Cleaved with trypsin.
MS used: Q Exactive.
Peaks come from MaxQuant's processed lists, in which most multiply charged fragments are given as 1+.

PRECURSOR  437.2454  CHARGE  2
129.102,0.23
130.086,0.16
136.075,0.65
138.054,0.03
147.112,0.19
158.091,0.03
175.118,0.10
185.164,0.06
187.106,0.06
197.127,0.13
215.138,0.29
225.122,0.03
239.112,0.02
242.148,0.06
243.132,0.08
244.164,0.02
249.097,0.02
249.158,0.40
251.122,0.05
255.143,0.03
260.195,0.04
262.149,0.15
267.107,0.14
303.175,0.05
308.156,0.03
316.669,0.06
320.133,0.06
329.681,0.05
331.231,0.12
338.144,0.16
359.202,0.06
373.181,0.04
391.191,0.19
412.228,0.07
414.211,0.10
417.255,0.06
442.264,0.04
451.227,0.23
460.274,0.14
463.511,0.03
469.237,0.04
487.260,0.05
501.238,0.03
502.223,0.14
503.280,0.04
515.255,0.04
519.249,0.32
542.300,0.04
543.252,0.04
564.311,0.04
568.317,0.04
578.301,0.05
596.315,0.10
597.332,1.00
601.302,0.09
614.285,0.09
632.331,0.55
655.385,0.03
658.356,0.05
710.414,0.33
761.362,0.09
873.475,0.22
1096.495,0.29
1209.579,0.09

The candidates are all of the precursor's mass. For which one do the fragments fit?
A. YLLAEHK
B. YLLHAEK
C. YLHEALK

(C)

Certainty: 99%
Ion assignments: {"129.10": "y1-H2O", "130.09": "y1-NH3", "136.08": "immonium Y", "147.11": "y1", "249.16": "a2", "260.20": "y2", "320.13": "int(HEA-H2O)", "331.23": "y3", "338.14": "int(HEA)", "414.21": "b3", "442.26": "y4-H2O", "451.23": "int(LHEA)", "460.27": "y4", "515.26": "a4", "543.25": "b4", "597.33": "y5", "614.29": "b5", "710.41": "y6", "873.48": "p"}